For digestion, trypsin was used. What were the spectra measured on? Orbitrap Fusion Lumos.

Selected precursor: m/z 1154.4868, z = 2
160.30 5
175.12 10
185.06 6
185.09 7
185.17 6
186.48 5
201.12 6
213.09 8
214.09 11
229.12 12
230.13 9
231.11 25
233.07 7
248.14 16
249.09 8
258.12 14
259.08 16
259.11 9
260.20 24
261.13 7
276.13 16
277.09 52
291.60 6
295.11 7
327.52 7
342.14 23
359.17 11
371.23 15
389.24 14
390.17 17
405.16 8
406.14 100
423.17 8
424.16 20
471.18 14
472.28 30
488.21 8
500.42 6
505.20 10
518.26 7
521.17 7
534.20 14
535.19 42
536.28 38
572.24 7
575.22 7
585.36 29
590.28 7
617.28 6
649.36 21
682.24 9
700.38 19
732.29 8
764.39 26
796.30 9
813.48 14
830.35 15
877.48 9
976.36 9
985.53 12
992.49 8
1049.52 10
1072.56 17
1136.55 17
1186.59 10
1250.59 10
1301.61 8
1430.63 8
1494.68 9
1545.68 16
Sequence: QFM(ox)EFDEDNSGDIDIM(ox)ELK [0.99]
Modified residues: oxidation on M3 and oxidation on M16 | Neutral mass: 2306.959 Da
Annotated peaks: 201.12: int. DI-CO, 229.12: int. DI, 248.14: a2, 249.09: int. M(ox)E-CO, 258.12: b2-H2O, 259.08: int. M(ox)E-H2O, 259.11: b2-NH3, 260.20: y2, 261.13: int. IM(ox), 276.13: b2, 277.09: int. M(ox)E, 295.11: int. FM(ox), 359.17: b3-CH4SO, 371.23: y3-H2O, 389.24: y3, 390.17: int. IM(ox)E, 405.16: b3-H2O, 406.14: b3-NH3, 423.17: b3, 424.16: int. FM(ox)E, 472.28: y4-CH4SO, 505.20: int. DIM(ox)E, 518.26: y4-H2O, 534.20: b4-H2O, 535.19: b4-NH3, 536.28: y4, 585.36: y5-CH4SO, 617.28: y11-NH3^2+, 649.36: y5, 700.38: y6-CH4SO, 764.39: y6, 796.30: b6-H2O, 813.48: y7-CH4SO, 877.48: y7, 985.53: y9-CH4SO, 1049.52: y9, 1072.56: y10-CH4SO, 1136.55: y10, 1186.59: y11-CH4SO, 1250.59: y11